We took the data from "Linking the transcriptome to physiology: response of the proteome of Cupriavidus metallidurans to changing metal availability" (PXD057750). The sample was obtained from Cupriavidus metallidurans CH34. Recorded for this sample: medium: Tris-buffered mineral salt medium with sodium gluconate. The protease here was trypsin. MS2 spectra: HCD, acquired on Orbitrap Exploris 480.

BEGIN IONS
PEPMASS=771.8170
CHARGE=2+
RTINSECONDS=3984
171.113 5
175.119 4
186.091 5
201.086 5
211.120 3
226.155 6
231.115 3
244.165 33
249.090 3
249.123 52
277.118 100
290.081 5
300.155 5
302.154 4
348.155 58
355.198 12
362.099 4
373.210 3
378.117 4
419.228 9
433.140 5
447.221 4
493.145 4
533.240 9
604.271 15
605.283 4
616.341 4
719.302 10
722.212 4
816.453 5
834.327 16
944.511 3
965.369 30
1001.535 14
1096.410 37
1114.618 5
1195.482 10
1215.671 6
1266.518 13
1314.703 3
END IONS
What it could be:
* FEAVMMDDAC(+57.02)EPK (firm)
Elemental formula: C64H99N15O23S3
Theoretical neutral mass: 1541.6200 Da
Error: -0.4 ppm
Intensity explained: 88%
Bond coverage: 10 of 12
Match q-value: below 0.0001
Protein: Leucine/isoleucine/valine transporter subunit, periplasmic-binding component of ABC superfamily (livK1, Q1LKG9)
Species: Cupriavidus metallidurans
Stretches of unproven order: F1-E2, P12-K13
What each peak is:
  171.113 internal AV
  201.086 internal EA
  226.155 y2-H2O
  231.115 internal VM
  244.165 y2
  249.123 a2
  277.118 b2
  290.081 internal C(+57.02)E
  300.155 internal EAV
  302.154 internal AVM
  348.155 b3
  355.198 y3-H2O
  362.099 internal MDD
  373.210 y3
  378.117 internal MMD
  419.228 a4
  433.140 internal MDDA
  447.221 b4
  493.145 internal MMDD
  533.240 y4
  604.271 y5
  719.302 y6
  834.327 y7
  965.369 y8
  1096.410 y9
  1195.482 y10
  1266.518 y11